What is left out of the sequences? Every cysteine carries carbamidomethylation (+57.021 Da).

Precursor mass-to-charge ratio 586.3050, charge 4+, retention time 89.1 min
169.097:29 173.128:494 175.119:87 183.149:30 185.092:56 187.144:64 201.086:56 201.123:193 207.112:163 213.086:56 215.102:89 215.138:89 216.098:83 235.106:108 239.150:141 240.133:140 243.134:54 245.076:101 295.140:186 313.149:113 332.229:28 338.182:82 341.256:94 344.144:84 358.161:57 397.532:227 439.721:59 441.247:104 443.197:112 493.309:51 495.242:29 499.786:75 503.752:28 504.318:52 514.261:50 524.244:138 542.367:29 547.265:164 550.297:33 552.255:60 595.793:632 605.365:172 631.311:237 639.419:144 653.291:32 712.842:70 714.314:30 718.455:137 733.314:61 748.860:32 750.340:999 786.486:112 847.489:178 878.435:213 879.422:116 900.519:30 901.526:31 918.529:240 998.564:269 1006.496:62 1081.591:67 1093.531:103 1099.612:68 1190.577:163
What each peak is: 338.18 [y2], 524.24 [y4], 653.29 [y5], 750.34 [y6], 878.44 [y7], 439.72 [y7++], 1006.50 [y8], 503.75 [y8++], 1093.53 [y9], 547.27 [y9++], 1190.58 [y10], 595.79 [y10++], 397.53 [y10+++], 631.31 [y11++], 712.84 [y12++], 341.26 [b3], 504.32 [b4], 605.37 [b5], 718.46 [b6], 847.49 [b7], 918.53 [b8], 1081.59 [b9], 733.31 [y6-NH3], 495.24 [y8-NH3++], 900.52 [b8-H2O], 169.10 [internal AP], 185.09 [internal PS], 187.14 [internal TI-CO], 201.09 [internal EA], 207.11 [internal AY-CO], 215.14 [internal TI], 216.10 [internal SQ], 235.11 [internal AY], 243.13 [internal IE], 295.14 [internal PSQ-H2O], 313.15 [internal PSQ], 441.25 [internal PSQK], 901.53 [b8-H2O isotope]
First choice: KLVYTIEAYAPSQKPEGERY
Confidence in the match: 0.99
Lower-ranked matches: none in contention
Modifications: none | Elemental formula: C107H164N26O33 | Theoretical neutral mass: 2341.1954 Da | Precursor error: -1.9 ppm | Intensity explained: 67% | Backbone bonds with an ion: 15 of 19 | Protein: Multifunctional fusion protein (rbcS, G9FID9) | Species: Phaeocystis antarctica | Measured neutral mass: 2341.191 Da

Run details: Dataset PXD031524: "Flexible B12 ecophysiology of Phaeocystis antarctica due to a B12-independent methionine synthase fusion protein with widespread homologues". Taxonomy: Phaeocystis antarctica. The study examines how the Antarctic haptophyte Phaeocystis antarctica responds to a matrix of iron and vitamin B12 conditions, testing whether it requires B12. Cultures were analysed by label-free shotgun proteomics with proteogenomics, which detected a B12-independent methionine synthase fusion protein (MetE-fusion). Peptides were produced with trypsin as the protease. Spectra were acquired on Q Exactive.